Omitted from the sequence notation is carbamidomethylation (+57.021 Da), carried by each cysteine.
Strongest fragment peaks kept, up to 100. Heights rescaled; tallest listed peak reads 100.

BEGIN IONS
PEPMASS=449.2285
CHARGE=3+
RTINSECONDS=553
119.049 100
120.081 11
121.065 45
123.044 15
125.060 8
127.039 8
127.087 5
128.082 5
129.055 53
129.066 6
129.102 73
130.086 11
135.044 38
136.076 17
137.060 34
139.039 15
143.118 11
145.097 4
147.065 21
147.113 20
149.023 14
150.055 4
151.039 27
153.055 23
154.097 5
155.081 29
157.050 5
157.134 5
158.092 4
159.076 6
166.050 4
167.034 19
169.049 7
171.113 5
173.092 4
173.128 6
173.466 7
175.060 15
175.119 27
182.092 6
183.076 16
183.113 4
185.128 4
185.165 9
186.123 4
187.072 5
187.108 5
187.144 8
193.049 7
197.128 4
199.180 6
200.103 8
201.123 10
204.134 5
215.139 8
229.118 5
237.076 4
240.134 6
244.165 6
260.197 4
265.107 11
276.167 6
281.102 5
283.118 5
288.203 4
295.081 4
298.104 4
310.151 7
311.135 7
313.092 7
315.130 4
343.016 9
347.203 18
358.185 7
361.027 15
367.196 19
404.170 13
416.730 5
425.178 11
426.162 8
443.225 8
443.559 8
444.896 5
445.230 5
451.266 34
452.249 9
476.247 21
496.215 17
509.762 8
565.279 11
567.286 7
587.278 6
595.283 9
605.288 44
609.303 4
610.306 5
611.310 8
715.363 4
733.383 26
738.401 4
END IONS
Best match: QAQDAVKEEATR (confident)
PTMs: none
Formula: C54H92N18O22
Calculated mass: 1344.6634 Da
Precursor error: +0.2 ppm
Matched intensity: 25%
Cleavages seen: 11 of 11
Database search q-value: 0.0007
Measured neutral mass: 1344.664 Da
Order taken from the database: none
Annotated peaks: y1 at 175.119, y2 at 276.167, y3 at 347.203, y4 at 476.247, y5 at 605.288, y6 at 733.383, y6^2 at 367.196, y7^2 at 416.730, y8^2 at 452.249, y9^2 at 509.762, y11^2 at 609.303, b2 at 200.103, y1-17 at 158.092, y5-18 at 587.278, y10-17^2 at 565.279, b2-18 at 182.092, b2-17 at 183.076, b3-18 at 310.151, b3-17 at 311.135, b4-18 at 425.178, b4-17 at 426.162, b5-18 at 496.215, b6-18 at 595.283, precursor-18^3 at 443.225, AQD internal at 315.130, precursor-18^3 13C at 443.559

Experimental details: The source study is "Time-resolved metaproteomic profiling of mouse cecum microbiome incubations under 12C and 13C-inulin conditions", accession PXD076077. The digesting enzyme was trypsin. Acquired on Orbitrap Fusion with HCD.